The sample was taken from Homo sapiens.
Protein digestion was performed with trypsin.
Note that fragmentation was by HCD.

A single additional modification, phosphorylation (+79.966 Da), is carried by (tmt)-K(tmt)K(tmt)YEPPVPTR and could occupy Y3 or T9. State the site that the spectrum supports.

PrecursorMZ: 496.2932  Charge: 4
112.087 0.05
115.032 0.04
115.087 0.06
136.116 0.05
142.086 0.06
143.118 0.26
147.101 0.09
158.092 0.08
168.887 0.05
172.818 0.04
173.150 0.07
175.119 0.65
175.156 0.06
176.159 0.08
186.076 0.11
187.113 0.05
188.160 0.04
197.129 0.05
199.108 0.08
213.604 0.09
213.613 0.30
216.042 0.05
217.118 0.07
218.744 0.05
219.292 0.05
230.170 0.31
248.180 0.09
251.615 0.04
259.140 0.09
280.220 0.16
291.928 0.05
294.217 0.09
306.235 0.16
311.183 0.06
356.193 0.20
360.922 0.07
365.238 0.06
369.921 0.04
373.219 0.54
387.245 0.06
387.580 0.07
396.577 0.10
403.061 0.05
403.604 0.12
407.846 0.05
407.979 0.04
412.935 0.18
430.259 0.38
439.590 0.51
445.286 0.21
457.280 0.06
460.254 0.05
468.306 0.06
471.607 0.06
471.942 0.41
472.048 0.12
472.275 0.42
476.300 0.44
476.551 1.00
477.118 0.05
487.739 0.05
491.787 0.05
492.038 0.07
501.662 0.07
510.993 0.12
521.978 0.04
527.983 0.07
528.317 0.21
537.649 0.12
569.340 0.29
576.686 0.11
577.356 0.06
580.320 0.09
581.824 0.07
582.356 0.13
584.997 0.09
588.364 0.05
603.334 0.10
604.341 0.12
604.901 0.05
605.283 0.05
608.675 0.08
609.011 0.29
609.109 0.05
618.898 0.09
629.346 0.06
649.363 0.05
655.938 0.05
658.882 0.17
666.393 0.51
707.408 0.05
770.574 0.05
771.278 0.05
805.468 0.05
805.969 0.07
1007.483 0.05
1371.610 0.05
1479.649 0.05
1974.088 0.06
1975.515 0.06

A fit to y3+ at 373.219, b4+++ at 439.590 and y6+ at 666.393 is obtained with Y3 and not with T9. The modified residue is Y3: (tmt)-K(tmt)K(tmt)Y(ph)EPPVPTR.

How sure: confident, 99%
Assignments: 112.09 is immonium R-NH3; 158.09 is y1-NH3+; 175.12 is y1+; 187.11 is y3++; 216.04 is immonium Y(ph); 230.17 is cleaved tag; 259.14 is y2-NH3+; 294.22 is b1++; 356.19 is y3-NH3+; 373.22 is y3+; 396.58 is b3+++; 439.59 is b4+++; 471.94 is b5+++; 472.28 is b5+++ isotope; 491.79 is parent-H2O++++; 492.04 is parent-NH3++++; 569.34 is y5+; 649.36 is y6-NH3+; 658.88 is b4++; 666.39 is y6+; 707.41 is b5++; 805.47 is b7++; 805.97 is b7++ isotope